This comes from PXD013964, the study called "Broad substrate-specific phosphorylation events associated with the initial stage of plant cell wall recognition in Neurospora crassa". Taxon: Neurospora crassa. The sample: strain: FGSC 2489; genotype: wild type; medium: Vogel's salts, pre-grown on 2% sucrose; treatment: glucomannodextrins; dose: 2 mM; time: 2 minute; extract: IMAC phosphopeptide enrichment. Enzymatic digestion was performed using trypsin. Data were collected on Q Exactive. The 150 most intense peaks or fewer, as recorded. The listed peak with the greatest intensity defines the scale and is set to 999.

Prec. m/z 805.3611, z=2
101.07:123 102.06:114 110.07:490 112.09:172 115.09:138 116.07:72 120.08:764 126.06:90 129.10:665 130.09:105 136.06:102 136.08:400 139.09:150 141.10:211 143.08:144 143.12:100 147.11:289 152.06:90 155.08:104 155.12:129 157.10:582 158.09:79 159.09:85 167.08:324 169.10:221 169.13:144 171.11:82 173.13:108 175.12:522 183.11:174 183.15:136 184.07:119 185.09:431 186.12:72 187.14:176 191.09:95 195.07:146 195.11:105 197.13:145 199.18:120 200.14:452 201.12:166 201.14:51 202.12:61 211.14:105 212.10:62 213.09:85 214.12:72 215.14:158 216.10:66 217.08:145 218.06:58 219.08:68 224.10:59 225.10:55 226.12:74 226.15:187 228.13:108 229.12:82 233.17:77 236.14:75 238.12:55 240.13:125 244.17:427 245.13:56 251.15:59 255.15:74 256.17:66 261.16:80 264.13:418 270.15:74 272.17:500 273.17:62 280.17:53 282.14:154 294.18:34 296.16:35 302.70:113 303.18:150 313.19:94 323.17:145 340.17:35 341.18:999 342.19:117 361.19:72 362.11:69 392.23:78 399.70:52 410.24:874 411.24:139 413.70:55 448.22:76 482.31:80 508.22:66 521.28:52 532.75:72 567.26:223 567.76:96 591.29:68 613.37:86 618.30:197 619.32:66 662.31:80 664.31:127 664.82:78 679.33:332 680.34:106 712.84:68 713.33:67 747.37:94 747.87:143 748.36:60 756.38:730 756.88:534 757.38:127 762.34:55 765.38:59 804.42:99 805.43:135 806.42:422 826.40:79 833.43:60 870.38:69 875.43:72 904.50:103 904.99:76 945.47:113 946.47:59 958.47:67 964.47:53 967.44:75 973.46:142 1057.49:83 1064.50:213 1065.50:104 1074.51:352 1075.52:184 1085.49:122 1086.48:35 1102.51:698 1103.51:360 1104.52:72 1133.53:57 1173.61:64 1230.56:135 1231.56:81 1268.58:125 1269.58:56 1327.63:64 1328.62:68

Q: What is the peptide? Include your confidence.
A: RAHAQDFFEPS[Phospho]PK
Reliability: confident

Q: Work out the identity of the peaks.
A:
* 410.24 = y4-H3PO4
* 120.08 = imm F
* 756.38 = p-H3PO4 2+
* 1102.51 = b9
* 129.10 = y1-H2O
* 756.88 = p-H3PO4 2+ 13C
* 110.07 = imm H
* 244.17 = y2
* 1103.51 = b9 13C
* 1074.51 = a9
* 679.33 = b6
* 147.11 = y1
* 226.15 = y2-H2O
* 1075.52 = a9 13C
* 112.09 = imm R-NH3
* 973.46 = b8
* 411.24 = y4-H3PO4 13C
* 757.38 = p-H3PO4 2+ 13C2
* 1268.58 = b11-H3PO4
* 101.07 = imm Q
* 1085.49 = b9-NH3
* 102.06 = imm E
* 945.47 = a8
* 680.34 = b6 13C
* 130.09 = y1-NH3
* 313.19 = y3-H3PO4
* 826.40 = b7
* 1104.52 = b9 13C2
* 362.11 = int PS[Phospho]P
* 508.22 = y4
* 833.43 = y7-H3PO4
* 946.47 = a8 13C
* 1269.58 = b11-H3PO4 13C
* 413.70 = b7 2+
* 340.17 = b6 2+
* 1086.48 = b9-NH3 13C